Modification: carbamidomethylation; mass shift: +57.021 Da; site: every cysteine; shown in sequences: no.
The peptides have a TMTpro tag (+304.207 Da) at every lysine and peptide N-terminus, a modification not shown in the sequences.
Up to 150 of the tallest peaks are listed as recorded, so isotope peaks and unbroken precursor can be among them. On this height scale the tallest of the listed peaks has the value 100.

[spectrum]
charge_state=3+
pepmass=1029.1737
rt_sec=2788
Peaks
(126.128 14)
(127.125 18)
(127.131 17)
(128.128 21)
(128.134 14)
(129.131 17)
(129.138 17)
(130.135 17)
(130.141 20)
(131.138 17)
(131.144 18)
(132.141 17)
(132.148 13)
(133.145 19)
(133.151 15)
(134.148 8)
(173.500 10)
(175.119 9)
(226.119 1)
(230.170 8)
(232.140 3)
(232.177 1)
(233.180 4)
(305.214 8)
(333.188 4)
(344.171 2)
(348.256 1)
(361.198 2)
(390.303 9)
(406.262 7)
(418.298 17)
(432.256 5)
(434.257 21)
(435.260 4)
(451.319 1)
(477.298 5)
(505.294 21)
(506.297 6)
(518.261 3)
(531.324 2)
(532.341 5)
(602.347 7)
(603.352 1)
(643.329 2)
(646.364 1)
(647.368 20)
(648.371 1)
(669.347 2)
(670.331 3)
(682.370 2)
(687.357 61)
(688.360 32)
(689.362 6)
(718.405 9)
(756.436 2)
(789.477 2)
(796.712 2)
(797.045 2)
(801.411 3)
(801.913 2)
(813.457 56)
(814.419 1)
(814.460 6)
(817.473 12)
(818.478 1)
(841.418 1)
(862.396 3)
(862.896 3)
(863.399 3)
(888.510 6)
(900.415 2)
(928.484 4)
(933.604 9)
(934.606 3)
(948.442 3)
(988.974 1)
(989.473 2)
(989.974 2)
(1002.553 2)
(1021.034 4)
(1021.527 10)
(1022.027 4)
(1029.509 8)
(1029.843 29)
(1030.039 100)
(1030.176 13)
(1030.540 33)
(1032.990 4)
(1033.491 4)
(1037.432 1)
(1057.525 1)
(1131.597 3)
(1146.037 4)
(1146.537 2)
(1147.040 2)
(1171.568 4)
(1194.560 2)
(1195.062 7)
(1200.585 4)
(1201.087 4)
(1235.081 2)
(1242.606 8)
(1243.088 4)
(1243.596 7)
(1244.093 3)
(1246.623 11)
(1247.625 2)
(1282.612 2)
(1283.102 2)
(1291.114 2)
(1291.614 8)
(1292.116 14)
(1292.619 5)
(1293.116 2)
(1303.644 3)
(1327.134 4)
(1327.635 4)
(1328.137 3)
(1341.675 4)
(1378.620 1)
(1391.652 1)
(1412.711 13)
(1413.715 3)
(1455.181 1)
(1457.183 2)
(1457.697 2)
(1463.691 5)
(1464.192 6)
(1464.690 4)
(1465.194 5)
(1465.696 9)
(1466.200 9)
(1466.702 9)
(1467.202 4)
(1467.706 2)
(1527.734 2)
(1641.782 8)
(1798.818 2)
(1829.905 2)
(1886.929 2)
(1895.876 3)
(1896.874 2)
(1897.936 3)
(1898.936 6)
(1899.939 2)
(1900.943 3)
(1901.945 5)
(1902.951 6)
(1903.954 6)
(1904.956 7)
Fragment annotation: reporter ion = 126.128 | reporter ion = 127.125 | reporter ion = 127.131 | reporter ion = 128.128 | reporter ion = 128.134 | reporter ion = 129.131 | reporter ion = 129.138 | reporter ion = 130.135 | reporter ion = 130.141 | reporter ion = 131.138 | reporter ion = 131.144 | reporter ion = 132.141 | reporter ion = 132.148 | reporter ion = 133.145 | reporter ion = 133.151 | reporter ion = 134.148 | y1 = 175.119 | int PAG = 226.119 | intact tag = 305.214 | y2-17 = 344.171 | y2 = 361.198 | a1 = 406.262 | b1 = 434.257 | b1+i = 435.260 | a2 = 477.298 | b2 = 505.294 | b2+i = 506.297 | int PPPPE = 518.261 | b3 = 602.347 | b3+i = 603.352 | y6-18 = 669.347 | y6-17 = 670.331 | y6 = 687.357 | y6+i = 688.360 | y6+2i = 689.362 | y17^2 = 862.396 | y17^2+i = 862.896 | y17^2+2i = 863.399 | y19^2 = 988.974 | y19^2+i = 989.473 | y19^2+2i = 989.974 | y25-17^2 = 1282.612 | y25^2 = 1291.114 | b24-18^2 = 1303.644
Proposed peptides:
* EAPPPPESPRPPGPPATSGCDPAGTWR [0.90]
Modifications: only the fixed ones
Molecular formula: C129[13C]7H206N36[15N]2O42S
Theoretical neutral mass: 3084.5048 Da
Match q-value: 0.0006
Further peaks fit a co-eluting peptide: INDAVANEDGPQVVTGR, charge 2, m/z 1030.04; its peaks: y2 = 232.140 | y3 = 333.188 | y4 = 432.256 | y5 = 531.324 | b2 = 532.341 | b3 = 647.368 | b4 = 718.405 | y7 = 756.436 | y8 = 813.457 | b5 = 817.473 | b6 = 888.510 | y9 = 928.484 | b7 = 1002.553 | y10 = 1057.525 | b8 = 1131.597 | y11 = 1171.568 | y12 = 1242.606 | b9 = 1246.623 | y13 = 1341.675 | y14 = 1412.711 | y15 = 1527.734 | y16 = 1641.782

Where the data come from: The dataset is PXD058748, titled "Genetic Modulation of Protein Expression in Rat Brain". Sample organism: Rattus norvegicus. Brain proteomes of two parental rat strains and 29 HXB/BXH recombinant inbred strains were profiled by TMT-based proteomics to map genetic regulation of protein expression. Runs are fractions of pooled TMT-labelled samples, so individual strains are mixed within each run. The sample: material: whole brain. Protease used: trypsin. Fragmentation: HCD; instrument: Orbitrap Fusion.